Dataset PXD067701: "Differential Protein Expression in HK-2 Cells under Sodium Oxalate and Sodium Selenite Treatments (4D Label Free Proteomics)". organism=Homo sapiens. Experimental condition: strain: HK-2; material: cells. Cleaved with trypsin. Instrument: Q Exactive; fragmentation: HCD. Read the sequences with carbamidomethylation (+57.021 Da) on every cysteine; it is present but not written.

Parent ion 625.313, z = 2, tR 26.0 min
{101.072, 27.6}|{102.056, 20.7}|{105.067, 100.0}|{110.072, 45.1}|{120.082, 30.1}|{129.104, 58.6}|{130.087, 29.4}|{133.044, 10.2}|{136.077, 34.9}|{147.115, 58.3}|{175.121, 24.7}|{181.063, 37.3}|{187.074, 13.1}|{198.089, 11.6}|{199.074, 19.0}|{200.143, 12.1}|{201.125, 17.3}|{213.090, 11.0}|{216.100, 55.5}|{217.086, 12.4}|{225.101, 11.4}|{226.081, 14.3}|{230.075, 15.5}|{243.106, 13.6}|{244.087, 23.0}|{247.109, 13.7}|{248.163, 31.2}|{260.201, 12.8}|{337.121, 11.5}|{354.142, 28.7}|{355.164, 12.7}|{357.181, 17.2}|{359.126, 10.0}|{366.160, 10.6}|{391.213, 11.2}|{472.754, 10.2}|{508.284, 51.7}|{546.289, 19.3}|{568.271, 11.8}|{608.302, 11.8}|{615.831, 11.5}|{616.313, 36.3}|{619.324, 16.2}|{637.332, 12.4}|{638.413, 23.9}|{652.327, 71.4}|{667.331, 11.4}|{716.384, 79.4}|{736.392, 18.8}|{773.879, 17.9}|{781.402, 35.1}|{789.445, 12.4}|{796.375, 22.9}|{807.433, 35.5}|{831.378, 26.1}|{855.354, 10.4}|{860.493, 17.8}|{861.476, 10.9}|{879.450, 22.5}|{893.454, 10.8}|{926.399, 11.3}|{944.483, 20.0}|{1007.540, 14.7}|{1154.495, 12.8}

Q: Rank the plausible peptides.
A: QNQYPAELMR (99%)

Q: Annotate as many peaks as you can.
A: 101.072 [a1] | 102.056 [imm(E)] | 136.077 [imm(Y)] | 175.121 [y1] | 225.101 [b2-18] | 226.081 [b2-17] | 243.106 [b2] | 354.142 [b3-17] | 616.313 [parent-18^2+] | 619.324 [y5] | 716.384 [y6] | 831.378 [b7] | 879.450 [y7]

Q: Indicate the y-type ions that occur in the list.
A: y1, y5, y6 and y7.